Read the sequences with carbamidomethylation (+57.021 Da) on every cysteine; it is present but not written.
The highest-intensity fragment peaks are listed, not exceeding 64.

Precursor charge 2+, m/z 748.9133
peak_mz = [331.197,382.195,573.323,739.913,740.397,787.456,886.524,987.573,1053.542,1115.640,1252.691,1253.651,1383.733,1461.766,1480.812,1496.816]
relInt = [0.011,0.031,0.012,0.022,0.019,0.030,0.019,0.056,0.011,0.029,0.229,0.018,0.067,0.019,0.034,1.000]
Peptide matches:
  IMHQTVK(hib)ELSPK, probability 0.90
Modified residues: hydroxyisobutyrylation on K7
Theoretical neutral mass: 1495.8068 Da
Matched intensity: 97%
Bonds covered: 10 of 11
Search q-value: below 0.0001
Observed mass: 1495.812 Da
Stretches of unproven order: P11-K12
Peak identities: 331.197 [y3], 573.323 [y5], 787.456 [y6], 886.524 [y7], 987.573 [y8], 1115.640 [y9], 1252.691 [y10], 1383.733 [y11], 382.195 [b3], 1053.542 [b8], 1253.651 [b10], 739.913 [precursor-H2O++], 740.397 [precursor-NH3++], 1496.816 [precursor]

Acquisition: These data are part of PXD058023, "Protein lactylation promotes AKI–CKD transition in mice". Sample species: Mus musculus. Kidney tissue ground in liquid nitrogen and lysed in 8 M urea with deacetylase inhibitors (NAM, TSA). Proteins reduced with DTT, alkylated with iodoacetamide and digested with trypsin. Lactyl-lysine peptides enriched, analysed by LC-MS/MS on a timsTOF Pro. Conditions of this sample: material: kidney. Digestion: trypsin. Acquisition was done on timsTOF Pro. These are deconvoluted peaks, so an ion of higher charge, the precursor included, can appear at its 1+ m/z.